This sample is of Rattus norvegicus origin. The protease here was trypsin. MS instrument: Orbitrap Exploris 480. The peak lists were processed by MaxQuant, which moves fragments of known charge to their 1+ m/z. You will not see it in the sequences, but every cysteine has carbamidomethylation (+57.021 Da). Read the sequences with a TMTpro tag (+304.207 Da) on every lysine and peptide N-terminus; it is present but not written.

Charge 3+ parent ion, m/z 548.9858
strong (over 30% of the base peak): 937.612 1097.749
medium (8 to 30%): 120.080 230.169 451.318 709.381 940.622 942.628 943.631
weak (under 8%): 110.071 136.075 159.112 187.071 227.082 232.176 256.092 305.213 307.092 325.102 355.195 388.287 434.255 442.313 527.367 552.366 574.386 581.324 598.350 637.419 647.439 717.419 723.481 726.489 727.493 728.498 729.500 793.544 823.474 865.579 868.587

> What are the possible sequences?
{"EFQLGESVK": "99%"}

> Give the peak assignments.
y1 (451.318); y3 (637.419); y5 (823.474); b1 (434.255); b2 (581.324); b3 (709.381); imm. F (120.080); cleaved tag (305.213)